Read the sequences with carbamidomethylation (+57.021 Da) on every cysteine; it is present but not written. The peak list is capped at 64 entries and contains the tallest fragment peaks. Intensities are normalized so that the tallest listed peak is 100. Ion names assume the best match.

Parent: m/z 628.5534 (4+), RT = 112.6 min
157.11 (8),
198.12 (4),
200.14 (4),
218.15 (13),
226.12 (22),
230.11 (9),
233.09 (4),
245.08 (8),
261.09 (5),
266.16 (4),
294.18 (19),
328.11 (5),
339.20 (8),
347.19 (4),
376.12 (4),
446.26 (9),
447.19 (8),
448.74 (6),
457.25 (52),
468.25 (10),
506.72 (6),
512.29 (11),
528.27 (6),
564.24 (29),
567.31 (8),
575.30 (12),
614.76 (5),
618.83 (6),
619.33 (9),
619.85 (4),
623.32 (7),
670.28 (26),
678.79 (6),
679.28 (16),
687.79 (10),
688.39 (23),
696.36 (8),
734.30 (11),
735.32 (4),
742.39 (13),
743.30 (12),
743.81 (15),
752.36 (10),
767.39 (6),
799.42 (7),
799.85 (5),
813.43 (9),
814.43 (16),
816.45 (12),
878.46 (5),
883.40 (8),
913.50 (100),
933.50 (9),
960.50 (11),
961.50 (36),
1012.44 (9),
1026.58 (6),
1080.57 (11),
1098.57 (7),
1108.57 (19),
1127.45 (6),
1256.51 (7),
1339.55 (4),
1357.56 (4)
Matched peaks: y2 +AK = 218.15, y3 +E = 347.19, y4 +V = 446.26, y5 +E = 575.30, y6 +L = 688.39, y7 +Q = 816.45, y8 +P = 913.50, y8²⁺ = 457.25, y9 +L = 1026.58, b2 +HK = 266.16, b5 +DLE = 623.32, b6 +E = 752.36, b7 +M = 883.40, b8 +E = 1012.44, b8²⁺ = 506.72, b9²⁺ +D = 564.24, b10 +E = 1256.51, b11 +T = 1357.56, b11²⁺ = 679.28, b13²⁺ +QL = 799.85, y2-H2O = 200.14, y7-NH3 = 799.42, y8-NH3²⁺ = 448.74, b11-H2O = 1339.55, b11-H2O²⁺ = 670.28, b12-H2O²⁺ = 734.30, internal PQ-CO = 198.12, internal PQ = 226.12, internal TQ = 230.11, internal EM-CO = 233.09, internal ED = 245.08, internal EM = 261.09, internal QLP = 339.20, internal MED = 376.12, internal PQLE = 468.25, internal PQLEV = 567.31, internal PQLEVE = 696.36
Ranked matches:
1. HKDLEEMEDETQLPQLEVEAK, 0.99
PTMs: none | Explained intensity: 64% | Protein: Succinate--CoA ligase [ADP-forming] subunit beta (sucC, O67546) | Organism: Aquifex aeolicus | Measured neutral mass: 2510.184 Da
Probably mixed in: RPPYIDAFFK [z=2] - y2 = 294.18, y4 = 512.29, b6 = 742.39, b7 = 813.43, b8 = 960.50

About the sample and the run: Taxon: Aquifex aeolicus. Sample details: strain: VF5; material: cells; medium: SME mineral medium with thiosulfate under H2/CO2; time: late exponential phase; extract: total protein extract (5% SDS), S-Trap digestion. Proteins were subjected to digestion with trypsin. Note that the data were acquired on Q Exactive with HCD fragmentation.